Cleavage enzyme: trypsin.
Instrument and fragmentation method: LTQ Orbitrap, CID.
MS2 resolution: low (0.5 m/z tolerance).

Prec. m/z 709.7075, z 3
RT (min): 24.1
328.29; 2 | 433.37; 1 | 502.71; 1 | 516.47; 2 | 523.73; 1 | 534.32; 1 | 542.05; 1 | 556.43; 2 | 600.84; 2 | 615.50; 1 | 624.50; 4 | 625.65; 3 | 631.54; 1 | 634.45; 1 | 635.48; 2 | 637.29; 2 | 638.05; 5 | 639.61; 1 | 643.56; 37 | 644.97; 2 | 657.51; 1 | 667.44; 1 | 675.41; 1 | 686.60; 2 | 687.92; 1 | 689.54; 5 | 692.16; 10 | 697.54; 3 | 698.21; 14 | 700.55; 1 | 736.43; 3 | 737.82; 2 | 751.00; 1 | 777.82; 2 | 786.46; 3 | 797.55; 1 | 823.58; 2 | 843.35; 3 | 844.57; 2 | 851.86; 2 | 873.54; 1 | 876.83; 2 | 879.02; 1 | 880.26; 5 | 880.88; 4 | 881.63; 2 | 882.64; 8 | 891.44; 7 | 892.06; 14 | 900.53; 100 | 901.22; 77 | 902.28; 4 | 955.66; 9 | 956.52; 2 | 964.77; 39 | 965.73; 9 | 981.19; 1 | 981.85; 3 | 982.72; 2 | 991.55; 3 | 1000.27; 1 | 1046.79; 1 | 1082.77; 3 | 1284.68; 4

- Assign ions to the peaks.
  624.50 is b12^2+, 692.16 is y14-NH3^2+, 736.43 is y7, 786.46 is y16^2+, 823.58 is y8, 843.35 is b8, 851.86 is y17^2+, 891.44 is y18-H2O^2+, 900.53 is y18^2+, 955.66 is y19-H2O^2+, 964.77 is y19^2+, 1082.77 is y11, 1284.68 is y13

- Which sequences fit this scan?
  AKKPMATDTTTTGSTTTGTKK 0.99

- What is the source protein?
  Homeobox protein YbgS (DLJ82_5842, A0A2Z4YTB7, Rhizobium leguminosarum), residues 49 to 69; number of other genes with the same peptide: 1.

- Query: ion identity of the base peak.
  m/z 900.53 represents y18^2+, namely the last 18 residues (PMATDTTTTGSTTTGTKK), charge 2+.